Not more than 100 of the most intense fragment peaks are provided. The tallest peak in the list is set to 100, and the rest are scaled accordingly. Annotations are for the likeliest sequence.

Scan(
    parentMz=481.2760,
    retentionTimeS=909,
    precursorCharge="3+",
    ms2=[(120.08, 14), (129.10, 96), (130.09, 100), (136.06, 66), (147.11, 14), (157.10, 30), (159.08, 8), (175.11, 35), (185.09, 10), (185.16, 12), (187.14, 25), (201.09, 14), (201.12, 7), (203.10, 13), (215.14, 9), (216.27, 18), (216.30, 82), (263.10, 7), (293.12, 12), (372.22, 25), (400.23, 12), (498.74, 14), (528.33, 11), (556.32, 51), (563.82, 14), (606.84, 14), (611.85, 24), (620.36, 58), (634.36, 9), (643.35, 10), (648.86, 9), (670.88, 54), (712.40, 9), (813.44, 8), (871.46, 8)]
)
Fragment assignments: y(1) +K = 147.11, y(4) +PGA = 372.22, y(5) +R = 528.33, y(6) +D = 643.35, y(8) +DL = 871.46, y(10)++ +VR = 563.82, y(11)++ +I = 620.36, y(12)++ +T = 670.88, b(2) +TT = 203.10, b(7)++ = 400.23, y(1)-H2O = 129.10, y(1)-NH3 = 130.09, y(2)-NH3 = 201.12, y(11)-NH3++ = 611.85, b(2)-H2O = 185.09, a(2) = 175.11, TI-CO internal = 187.14, TI internal = 215.14
Best hit: TTIVRDLDRPGAK
Chance of being right: 0.99
Modified residues: none
Chemical formula: C61H108N20O20
Calculated mass: 1440.8049 Da
Error: +0.9 ppm
Matched intensity: 58%
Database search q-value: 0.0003
Neutral mass: 1440.806 Da
Specificity: one end was not made by the enzyme
Order not shown by the fragments: V4-R5, D6-L7, P10-A12

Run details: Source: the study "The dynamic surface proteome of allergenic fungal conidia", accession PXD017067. The protease here was trypsin. For these measurements the instrument was Q Exactive.